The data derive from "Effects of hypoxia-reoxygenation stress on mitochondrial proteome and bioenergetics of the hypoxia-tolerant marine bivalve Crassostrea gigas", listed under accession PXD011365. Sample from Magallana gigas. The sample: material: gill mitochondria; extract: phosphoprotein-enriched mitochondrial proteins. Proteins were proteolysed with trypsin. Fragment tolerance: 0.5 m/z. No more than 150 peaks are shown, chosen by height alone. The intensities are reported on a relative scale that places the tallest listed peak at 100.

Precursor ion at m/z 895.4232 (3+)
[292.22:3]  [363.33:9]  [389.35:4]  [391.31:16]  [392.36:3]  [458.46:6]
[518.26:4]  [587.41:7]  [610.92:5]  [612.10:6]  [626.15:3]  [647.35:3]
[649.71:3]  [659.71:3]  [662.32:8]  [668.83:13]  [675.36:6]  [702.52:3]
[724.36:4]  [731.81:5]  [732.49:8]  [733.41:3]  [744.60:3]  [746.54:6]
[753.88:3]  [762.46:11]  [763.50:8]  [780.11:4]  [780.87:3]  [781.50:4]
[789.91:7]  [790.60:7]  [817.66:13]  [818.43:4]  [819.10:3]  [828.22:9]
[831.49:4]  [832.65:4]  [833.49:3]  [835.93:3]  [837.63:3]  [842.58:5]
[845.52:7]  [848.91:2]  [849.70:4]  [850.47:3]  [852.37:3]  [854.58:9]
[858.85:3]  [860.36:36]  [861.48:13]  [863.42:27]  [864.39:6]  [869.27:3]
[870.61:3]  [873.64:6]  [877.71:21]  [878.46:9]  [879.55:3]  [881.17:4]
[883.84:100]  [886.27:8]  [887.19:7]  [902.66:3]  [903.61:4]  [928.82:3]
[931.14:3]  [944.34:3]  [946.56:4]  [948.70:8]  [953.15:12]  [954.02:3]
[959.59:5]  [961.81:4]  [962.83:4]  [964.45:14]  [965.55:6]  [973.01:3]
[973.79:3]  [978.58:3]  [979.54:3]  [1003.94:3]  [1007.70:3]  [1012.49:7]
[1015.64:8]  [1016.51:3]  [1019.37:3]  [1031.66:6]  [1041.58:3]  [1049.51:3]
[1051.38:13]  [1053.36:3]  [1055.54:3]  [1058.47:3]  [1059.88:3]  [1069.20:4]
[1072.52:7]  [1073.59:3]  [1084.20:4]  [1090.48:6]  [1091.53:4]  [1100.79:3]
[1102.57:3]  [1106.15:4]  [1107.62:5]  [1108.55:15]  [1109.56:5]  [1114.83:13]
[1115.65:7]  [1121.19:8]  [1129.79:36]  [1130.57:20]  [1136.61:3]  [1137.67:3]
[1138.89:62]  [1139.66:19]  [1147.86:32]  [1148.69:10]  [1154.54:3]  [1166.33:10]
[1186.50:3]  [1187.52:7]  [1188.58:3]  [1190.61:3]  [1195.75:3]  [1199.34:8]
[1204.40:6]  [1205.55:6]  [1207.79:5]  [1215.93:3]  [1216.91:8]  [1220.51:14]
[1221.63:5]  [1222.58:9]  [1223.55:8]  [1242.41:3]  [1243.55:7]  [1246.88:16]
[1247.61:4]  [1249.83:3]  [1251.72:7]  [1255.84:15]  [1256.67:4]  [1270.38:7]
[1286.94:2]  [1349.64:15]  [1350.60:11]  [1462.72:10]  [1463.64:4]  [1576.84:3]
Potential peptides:
1) YAGVPVDFEELEINGSTTDEETLR (99%)
PTMs: none
Formula: C116H178N28O45
Calculated monoisotopic mass: 2683.2501 Da
Error: -0.9 ppm
Explained intensity: 27%
Bonds covered: 16 of 23
Marked peaks:
b3: 292.22
y3: 389.35
b4: 391.31
b4 M+1: 392.36
y4: 518.26
b6: 587.41
y5: 647.35
y6: 762.46
b15(2+): 817.66
y7: 863.42
y7 M+1: 864.39
b18-18(2+): 953.15
y8: 964.45
y8 M+1: 965.55
y18(2+): 1049.51
y9: 1051.38
y10: 1108.55
y10 M+1: 1109.56
y20(2+): 1147.86
b22(2+): 1199.34
b11: 1220.51
b11 M+1: 1221.63
y11: 1222.58
y11 M+1: 1223.55
b23-18(2+): 1246.88
b23(2+): 1255.84
b12: 1349.64
b12 M+1: 1350.60
b13: 1462.72
b13 M+1: 1463.64
b14: 1576.84